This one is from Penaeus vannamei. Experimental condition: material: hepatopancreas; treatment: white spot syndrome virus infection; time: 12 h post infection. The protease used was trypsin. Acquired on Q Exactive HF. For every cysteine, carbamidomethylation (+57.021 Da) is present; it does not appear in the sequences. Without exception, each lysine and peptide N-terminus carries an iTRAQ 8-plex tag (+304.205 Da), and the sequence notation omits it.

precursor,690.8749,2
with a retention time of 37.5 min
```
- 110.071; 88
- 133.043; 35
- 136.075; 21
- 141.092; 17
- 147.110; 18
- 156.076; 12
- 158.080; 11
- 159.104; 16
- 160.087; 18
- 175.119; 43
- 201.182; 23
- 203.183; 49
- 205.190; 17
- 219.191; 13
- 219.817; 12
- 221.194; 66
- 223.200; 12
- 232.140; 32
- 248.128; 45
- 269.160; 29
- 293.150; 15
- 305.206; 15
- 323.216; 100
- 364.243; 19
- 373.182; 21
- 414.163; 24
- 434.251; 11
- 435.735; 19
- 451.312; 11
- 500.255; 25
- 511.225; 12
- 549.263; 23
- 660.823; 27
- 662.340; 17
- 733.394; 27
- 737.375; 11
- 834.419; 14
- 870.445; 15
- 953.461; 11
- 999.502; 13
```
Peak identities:
mz,ion
269.16,y2 +HI
434.25,b1 +E
733.39,b4 +EGL
870.45,b5 +H
435.74,b5++
999.50,b6 +E
500.26,b6++
110.07,imm(H)
Possible identities:
- EEGLHELHI (95%)
Modified residues: only the fixed ones | Chemical formula: C54[13C]7H97N16[15N]O19 | Calculated mass: 1379.7352 Da | Precursor mass error: +0.0 ppm | Share of listed intensity explained: 23% | Protein: Putative filamin-A isoform X4 (C7M84_021889, A0A3R7Q393) | Protein's organism: Penaeus vannamei | Precursor neutral mass: 1379.735 Da | Termini: one end was not made by the enzyme | Stretches of unproven order: E2-L4, H8-I9